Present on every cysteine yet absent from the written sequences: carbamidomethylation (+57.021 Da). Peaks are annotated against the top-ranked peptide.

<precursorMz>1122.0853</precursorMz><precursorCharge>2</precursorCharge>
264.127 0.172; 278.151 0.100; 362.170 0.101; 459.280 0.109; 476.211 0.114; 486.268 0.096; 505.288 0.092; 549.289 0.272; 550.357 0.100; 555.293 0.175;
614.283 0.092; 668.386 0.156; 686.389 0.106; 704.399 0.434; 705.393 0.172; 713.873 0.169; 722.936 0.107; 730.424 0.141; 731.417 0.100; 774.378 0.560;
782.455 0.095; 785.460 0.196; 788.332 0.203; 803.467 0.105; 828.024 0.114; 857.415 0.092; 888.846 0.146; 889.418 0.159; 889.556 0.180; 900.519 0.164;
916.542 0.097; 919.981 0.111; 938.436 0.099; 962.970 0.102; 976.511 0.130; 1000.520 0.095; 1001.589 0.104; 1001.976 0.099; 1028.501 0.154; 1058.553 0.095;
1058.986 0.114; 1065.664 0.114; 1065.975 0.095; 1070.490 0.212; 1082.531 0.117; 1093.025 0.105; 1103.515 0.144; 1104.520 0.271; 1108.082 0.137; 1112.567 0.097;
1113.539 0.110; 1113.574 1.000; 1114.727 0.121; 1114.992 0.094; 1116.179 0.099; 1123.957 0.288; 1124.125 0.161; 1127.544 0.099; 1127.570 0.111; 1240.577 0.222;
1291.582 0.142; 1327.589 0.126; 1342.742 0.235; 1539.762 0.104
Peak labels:
b4-H2O: 486.268
b6-H2O: 686.389
b6: 704.399
y6: 774.378
b7-H2O: 785.460
b7: 803.467
b8: 916.542
y16²⁺: 919.981
y17²⁺: 976.511
y9: 1103.515
prec-NH3²⁺: 1113.574
y10: 1240.577
y11: 1327.589
y13: 1539.762
Peptide call: QYIVSLVISHSQNPELMER, probability 0.90
Molecular formula: C98H159N27O31S
Calculated mass: 2242.1416 Da
Mass error: +6.4 ppm
Intensity explained: 34%
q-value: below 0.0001
Neutral mass: 2242.156 Da
Order not shown by the fragments: Q1-Y2, V4-L6, S11-N13, P14-R19

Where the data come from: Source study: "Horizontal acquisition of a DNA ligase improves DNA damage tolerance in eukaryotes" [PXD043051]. Organism of origin: Adineta vaga. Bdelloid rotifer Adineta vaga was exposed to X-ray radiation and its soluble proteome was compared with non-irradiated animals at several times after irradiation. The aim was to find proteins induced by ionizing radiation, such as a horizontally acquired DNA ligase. Soluble protein extraction by Dounce lysis, dialysis, FASP tryptic digestion, nanoUHPLC (C18 25 cm) on timsTOF Pro (Bruker) nanoLC-MS/MS. The protein sample was treated with trypsin for digestion. Mass spectrometer used: timsTOF Pro.